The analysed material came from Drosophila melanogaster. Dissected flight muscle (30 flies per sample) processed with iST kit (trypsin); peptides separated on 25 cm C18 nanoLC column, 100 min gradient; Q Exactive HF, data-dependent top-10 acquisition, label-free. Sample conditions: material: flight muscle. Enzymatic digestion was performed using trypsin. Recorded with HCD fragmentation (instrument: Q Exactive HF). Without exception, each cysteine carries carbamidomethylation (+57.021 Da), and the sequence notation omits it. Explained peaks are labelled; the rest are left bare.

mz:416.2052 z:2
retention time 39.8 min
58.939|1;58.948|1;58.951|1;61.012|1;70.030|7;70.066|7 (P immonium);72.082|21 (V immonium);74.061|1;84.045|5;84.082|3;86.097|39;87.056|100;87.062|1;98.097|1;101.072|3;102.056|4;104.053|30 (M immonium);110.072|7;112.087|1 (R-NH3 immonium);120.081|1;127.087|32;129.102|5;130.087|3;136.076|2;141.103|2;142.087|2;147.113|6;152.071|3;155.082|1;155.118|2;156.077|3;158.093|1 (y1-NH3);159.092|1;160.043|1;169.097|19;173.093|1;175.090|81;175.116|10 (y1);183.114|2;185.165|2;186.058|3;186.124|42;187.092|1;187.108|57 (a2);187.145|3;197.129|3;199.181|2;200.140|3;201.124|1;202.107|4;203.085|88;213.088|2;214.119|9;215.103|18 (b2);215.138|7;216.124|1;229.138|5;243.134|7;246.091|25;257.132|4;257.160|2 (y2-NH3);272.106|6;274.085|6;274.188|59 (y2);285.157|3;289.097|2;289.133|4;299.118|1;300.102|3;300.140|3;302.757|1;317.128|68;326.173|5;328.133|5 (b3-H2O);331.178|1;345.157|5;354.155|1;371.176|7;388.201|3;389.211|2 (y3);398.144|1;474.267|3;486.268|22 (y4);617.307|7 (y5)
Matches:
1) DVMPDVR, probability 98%
Molecular formula: C34H58N10O12S
Theoretical neutral mass: 830.3956 Da
Mass error: +0.3 ppm
Cleavages seen: 5 of 6
Source protein: Glucose-6-phosphate isomerase (Pgi, P52029)
Location: 122-128
Organism: Drosophila melanogaster